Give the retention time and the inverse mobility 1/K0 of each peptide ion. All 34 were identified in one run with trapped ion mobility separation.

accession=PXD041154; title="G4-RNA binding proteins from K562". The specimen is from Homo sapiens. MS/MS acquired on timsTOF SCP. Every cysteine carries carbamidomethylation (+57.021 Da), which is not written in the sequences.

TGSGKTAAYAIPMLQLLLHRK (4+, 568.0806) RT 35.3 min; 1/K0 = 0.824
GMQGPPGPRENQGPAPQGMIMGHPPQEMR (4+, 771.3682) RT 20.9 min; 1/K0 = 0.996
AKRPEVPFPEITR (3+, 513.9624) RT 20.9 min; 1/K0 = 0.772
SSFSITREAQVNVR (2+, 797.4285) RT 20.3 min; 1/K0 = 1.065
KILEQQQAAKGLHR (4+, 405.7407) RT 9.9 min; 1/K0 = 0.724
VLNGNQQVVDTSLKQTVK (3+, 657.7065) RT 19.0 min; 1/K0 = 0.933
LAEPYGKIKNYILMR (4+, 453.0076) RT 27.5 min; 1/K0 = 0.799
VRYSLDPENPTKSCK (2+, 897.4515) RT 15.3 min; 1/K0 = 1.074
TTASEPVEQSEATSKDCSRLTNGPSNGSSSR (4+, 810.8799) RT 13.9 min; 1/K0 = 0.960
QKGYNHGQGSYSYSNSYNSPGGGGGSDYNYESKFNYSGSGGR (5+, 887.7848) RT 19.5 min; 1/K0 = 1.020
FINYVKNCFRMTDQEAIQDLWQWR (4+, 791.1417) RT 41.1 min; 1/K0 = 0.992
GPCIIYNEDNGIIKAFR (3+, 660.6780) RT 31.0 min; 1/K0 = 0.885
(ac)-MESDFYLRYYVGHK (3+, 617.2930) RT 33.6 min; 1/K0 = 0.843
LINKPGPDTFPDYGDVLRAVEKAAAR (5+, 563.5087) RT 38.5 min; 1/K0 = 0.864
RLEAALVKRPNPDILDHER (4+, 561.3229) RT 18.0 min; 1/K0 = 0.875
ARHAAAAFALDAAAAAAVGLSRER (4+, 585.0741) RT 32.2 min; 1/K0 = 0.948
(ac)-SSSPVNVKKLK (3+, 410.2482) RT 13.6 min; 1/K0 = 0.701
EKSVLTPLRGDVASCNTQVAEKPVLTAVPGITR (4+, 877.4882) RT 26.5 min; 1/K0 = 1.095
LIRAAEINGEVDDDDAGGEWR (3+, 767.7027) RT 24.1 min; 1/K0 = 0.907
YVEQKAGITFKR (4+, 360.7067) RT 14.0 min; 1/K0 = 0.721
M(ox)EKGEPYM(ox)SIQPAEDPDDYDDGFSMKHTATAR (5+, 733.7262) RT 22.0 min; 1/K0 = 0.989
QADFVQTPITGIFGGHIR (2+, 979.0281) RT 34.8 min; 1/K0 = 1.165
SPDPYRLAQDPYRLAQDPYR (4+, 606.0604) RT 26.5 min; 1/K0 = 0.898
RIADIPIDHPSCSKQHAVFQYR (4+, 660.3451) RT 18.6 min; 1/K0 = 0.930
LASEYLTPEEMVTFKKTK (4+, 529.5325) RT 25.8 min; 1/K0 = 0.800
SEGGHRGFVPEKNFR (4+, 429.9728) RT 12.4 min; 1/K0 = 0.764
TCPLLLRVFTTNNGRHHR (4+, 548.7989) RT 23.5 min; 1/K0 = 0.801
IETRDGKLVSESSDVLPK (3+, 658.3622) RT 18.5 min; 1/K0 = 0.915
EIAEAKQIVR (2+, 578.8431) RT 13.7 min; 1/K0 = 0.899
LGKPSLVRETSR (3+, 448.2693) RT 11.3 min; 1/K0 = 0.771
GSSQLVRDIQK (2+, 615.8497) RT 14.6 min; 1/K0 = 0.936
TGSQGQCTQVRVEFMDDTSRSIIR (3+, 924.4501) RT 25.4 min; 1/K0 = 1.083
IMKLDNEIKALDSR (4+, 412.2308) RT 24.3 min; 1/K0 = 0.764
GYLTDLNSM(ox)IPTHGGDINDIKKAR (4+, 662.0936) RT 23.7 min; 1/K0 = 0.925